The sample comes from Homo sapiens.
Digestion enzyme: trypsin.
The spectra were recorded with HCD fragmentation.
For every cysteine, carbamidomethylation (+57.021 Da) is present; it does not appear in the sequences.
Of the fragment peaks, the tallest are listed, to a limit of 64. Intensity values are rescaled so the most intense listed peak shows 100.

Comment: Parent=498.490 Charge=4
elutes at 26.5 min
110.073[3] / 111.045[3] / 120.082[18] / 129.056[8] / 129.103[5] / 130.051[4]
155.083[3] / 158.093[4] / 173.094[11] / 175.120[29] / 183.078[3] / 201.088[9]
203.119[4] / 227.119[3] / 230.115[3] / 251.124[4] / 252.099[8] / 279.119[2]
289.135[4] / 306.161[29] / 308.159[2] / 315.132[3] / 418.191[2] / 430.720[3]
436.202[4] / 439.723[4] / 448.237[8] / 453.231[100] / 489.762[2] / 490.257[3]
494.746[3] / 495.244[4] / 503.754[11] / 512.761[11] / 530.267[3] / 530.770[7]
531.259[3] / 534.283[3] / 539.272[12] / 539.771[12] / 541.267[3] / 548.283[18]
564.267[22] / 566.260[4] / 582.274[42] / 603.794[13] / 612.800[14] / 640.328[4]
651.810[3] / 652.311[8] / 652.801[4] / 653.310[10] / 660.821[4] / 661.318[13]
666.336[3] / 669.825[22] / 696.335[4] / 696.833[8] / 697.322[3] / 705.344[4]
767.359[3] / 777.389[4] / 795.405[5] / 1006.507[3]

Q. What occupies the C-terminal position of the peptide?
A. R, that is, arginine.

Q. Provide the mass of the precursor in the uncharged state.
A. Taking the proton mass 1.00728 off the m/z and then multiplying by 4 gives 1989.931 Da.

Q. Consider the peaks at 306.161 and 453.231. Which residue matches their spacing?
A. The interval measures 147.070 and matches phenylalanine (F), residue mass 147.068.

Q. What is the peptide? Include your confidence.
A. EATKEVHTQAENAEFMR
Confidence: 0.99

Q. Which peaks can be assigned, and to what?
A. 175.120 = y1; 306.161 = y2; 453.231 = y3; 227.119 = y3++; 582.274 = y4; 653.310 = y5; 767.359 = y6; 201.088 = b2; 795.405 = b7; 512.761 = b9++; 548.283 = b10++; 612.800 = b11++; 669.825 = b12++; 705.344 = b13++; 158.093 = y1-NH3; 289.135 = y2-NH3; 436.202 = y3-NH3; 564.267 = y4-H2O; 183.078 = b2-H2O; 541.267 = b5-H2O; 640.328 = b6-H2O; 777.389 = b7-H2O; 439.723 = b8-H2O++; 1006.507 = b9-H2O; 503.754 = b9-H2O++; 539.272 = b10-H2O++; 539.771 = b10-NH3++; 603.794 = b11-H2O++; 660.821 = b12-H2O++; 696.335 = b13-H2O++; 696.833 = b13-NH3++; 173.094 = a2; 230.115 = internal-TQ; 251.124 = internal-FM-CO; 279.119 = internal-FM; 315.132 = internal-AEN; 110.073 = Imm-H; 120.082 = Imm-F

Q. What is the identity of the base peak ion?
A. m/z 453.231 is assigned as y3, that is, the last 3 residues (FMR), charge 1+.

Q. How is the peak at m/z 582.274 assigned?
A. The ion observed at m/z 582.274 is y4. It represents the last 4 residues (EFMR), charge 1+.

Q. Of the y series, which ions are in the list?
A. y1, y2, y3, y4, y5 and y6.

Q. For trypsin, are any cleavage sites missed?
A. 1 in total, after K4.